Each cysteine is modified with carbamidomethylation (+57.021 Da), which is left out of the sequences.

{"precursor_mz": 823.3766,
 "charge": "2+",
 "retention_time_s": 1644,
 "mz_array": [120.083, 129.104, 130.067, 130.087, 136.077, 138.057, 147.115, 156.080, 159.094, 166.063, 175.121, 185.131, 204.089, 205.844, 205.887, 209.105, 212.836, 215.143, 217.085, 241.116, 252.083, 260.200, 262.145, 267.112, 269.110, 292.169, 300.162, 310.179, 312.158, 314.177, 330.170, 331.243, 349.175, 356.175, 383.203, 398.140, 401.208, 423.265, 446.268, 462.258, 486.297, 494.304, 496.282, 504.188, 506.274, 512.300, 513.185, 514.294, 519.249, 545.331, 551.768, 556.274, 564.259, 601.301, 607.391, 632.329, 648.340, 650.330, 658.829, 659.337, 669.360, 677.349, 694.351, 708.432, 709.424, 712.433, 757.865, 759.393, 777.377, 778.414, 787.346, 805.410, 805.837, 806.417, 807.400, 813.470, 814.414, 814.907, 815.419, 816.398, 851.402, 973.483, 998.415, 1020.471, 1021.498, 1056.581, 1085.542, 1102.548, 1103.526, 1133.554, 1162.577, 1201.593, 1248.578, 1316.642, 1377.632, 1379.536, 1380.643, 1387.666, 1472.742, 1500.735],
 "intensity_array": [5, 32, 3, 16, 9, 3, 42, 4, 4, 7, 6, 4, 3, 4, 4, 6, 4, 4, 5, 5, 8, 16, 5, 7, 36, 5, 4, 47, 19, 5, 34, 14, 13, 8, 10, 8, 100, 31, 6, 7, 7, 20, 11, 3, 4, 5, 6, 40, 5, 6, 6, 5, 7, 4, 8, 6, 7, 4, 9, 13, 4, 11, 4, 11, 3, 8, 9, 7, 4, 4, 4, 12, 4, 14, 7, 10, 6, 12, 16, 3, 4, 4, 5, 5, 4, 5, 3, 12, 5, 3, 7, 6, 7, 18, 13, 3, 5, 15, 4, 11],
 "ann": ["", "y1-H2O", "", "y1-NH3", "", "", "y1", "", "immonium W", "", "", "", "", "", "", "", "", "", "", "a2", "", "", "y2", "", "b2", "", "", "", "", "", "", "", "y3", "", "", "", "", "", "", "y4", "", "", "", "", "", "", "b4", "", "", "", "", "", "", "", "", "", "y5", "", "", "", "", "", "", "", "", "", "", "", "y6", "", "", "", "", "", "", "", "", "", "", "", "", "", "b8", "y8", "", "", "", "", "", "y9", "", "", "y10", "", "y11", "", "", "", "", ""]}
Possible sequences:
1) MHEDINEEWISDK, probability 0.99
Modified residues: none
Calculated mass: 1644.7090 Da
Precursor error: +18.0 ppm
Intensity explained: 21%
Bonds covered: 10 of 12
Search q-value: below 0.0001
Protein match: NADH-ubiquinone oxidoreductase 75 kDa subunit, mitochondrial (NDUFS1, P28331)
Protein positions: 277-289
Measured neutral mass: 1644.739 Da
Probable second peptide in the scan: RQVQSLTCEVDALK, 2+, precursor 823.94. Ions: 260.200 -> y2 | 446.268 -> y4 | 512.300 -> b4 | 545.331 -> y5 | 813.470 -> b7 | 1102.548 -> b9 | 1316.642 -> b11

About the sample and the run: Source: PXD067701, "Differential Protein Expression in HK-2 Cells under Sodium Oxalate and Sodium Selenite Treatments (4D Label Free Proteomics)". Derived from Homo sapiens. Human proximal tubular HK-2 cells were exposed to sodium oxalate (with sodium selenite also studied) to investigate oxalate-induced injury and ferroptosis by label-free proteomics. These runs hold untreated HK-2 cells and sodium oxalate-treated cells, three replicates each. Urea lysis, FASP trypsin digestion; nanoLC (EASY nLC 1200, 30 cm C18, 150 min gradient) on Q Exactive HF-X, data-dependent acquisition, HCD top 60. Recorded for this sample: strain: HK-2; material: cells; treatment: sodium oxalate. Digestion was done with trypsin. Ion dissociation was performed by HCD.